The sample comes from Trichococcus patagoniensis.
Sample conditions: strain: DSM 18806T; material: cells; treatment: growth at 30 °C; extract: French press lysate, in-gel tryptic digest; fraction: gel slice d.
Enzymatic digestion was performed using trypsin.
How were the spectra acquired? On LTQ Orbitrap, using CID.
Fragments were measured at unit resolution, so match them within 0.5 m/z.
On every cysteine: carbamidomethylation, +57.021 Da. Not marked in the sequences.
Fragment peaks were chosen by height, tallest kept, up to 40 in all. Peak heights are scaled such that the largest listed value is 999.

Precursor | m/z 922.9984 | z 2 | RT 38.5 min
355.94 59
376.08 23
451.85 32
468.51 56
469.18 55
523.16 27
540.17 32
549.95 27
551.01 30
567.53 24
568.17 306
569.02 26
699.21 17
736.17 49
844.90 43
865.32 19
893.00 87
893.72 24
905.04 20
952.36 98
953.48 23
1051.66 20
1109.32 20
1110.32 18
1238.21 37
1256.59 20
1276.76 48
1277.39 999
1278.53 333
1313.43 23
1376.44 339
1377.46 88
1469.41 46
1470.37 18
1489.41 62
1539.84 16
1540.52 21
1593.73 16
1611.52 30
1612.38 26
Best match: GVQAIVPEVSEFGGVAASK
Confidence in the match: 99%
Could also be: none
Elemental formula: C82H133N21O27; Calculated monoisotopic mass: 1843.9680 Da; Share of listed intensity explained: 88%; Taxon: Trichococcus patagoniensis; Residues whose order the peaks leave open: G1-V2, Q3-A4, P7-V9, S10-E11, G14-V15, S18-K19
Annotation: {"1277.39": "y13", "1376.44": "y14", "1278.53": "y13 13C", "568.17": "b6", "952.36": "y10", "1377.46": "y14 13C", "1489.41": "y15", "355.94": "b4", "469.18": "b5", "736.17": "y8", "1469.41": "b15", "844.90": "y17(2+)", "1238.21": "b12-H2O", "540.17": "a6", "451.85": "b5-NH3", "1611.52": "b17", "551.01": "b6-NH3", "549.95": "b6-H2O", "569.02": "b6 13C", "1612.38": "b17 13C", "953.48": "y10 13C", "376.08": "y4", "1313.43": "b13", "1540.52": "b16", "1256.59": "b12", "1109.32": "b11", "1470.37": "b15 13C", "1593.73": "b17-H2O"}